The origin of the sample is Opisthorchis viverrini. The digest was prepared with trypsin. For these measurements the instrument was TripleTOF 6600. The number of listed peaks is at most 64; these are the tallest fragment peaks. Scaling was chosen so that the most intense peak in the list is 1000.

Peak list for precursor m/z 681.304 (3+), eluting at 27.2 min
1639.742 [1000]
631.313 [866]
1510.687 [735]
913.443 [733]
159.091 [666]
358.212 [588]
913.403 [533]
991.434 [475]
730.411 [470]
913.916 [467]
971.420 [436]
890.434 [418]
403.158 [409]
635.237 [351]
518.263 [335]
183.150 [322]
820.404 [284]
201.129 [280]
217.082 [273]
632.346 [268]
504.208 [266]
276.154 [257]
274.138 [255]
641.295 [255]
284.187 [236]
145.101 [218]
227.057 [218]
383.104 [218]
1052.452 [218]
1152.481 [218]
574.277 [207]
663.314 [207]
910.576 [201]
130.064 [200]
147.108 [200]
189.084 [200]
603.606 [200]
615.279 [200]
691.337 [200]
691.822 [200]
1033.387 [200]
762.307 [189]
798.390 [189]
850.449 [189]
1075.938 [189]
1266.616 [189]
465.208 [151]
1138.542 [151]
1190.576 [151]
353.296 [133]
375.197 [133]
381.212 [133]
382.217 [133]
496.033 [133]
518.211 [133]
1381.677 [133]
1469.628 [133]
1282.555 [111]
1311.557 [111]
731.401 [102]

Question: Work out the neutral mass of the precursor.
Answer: M = (m/z − 1.00728) × 3 = 2040.890 Da.

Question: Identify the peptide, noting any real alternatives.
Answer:
* TDWEEDKFTC[+57.0215]VLC[+57.0215]PNK, probability 0.99

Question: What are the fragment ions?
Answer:
| m/z | ion |
|---|---|
| 159.09 | imm W |
| 189.08 | a2 |
| 217.08 | b2 |
| 358.21 | y3 |
| 403.16 | b3 |
| 631.31 | y5 |
| 691.34 | y11++ |
| 890.43 | y7 |
| 913.40 | y14++ |
| 1138.54 | y9 |
| 1152.48 | b9 |
| 1266.62 | y10 |
| 1381.68 | y11 |
| 1510.69 | y12 |
| 1639.74 | y13 |